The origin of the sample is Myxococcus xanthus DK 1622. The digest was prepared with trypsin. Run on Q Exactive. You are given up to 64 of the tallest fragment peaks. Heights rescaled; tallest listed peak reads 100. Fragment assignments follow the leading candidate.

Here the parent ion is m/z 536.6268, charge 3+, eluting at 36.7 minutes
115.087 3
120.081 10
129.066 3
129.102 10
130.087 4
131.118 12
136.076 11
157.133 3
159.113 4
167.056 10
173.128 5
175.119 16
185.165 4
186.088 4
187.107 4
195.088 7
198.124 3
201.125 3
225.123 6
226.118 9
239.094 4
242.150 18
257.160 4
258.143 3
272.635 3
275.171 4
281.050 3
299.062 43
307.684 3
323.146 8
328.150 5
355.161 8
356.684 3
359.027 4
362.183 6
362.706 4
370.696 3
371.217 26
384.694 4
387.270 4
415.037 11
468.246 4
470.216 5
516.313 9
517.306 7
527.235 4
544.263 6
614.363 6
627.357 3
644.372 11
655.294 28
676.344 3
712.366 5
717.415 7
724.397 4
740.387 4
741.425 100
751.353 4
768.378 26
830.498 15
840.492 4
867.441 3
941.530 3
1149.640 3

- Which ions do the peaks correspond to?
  {"y1": 175.119, "y3": 387.270, "y4": 516.313, "y5": 644.372, "y6": 741.425, "y6++": 371.217, "y7": 840.492, "b2": 195.088, "b3": 323.146, "b4": 470.216, "b5": 527.235, "b6": 655.294, "b6++": 328.150, "b7": 768.378, "b7++": 384.694, "b8": 867.441, "y2-NH3": 257.160, "y6-NH3": 724.397, "y6-NH3++": 362.706, "b7-NH3": 751.353, "a7": 740.387, "internal GQ": 186.088, "internal PQ-CO": 198.124, "internal PQ": 226.118, "internal QL": 242.150, "internal PQE": 355.161, "internal PQEI": 468.246, "imm F": 120.081}

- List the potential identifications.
  GHQFGQLVPQEIVR
Confidence: 99%
Competing matches: -

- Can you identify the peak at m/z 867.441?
  The peak at m/z 867.441 is b8: the first 8 residues (GHQFGQLV), charge 1+.

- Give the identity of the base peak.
  The peak at m/z 741.425 is assigned to y6, which represents the last 6 residues (PQEIVR), charge 1+.

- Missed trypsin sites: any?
  No, none.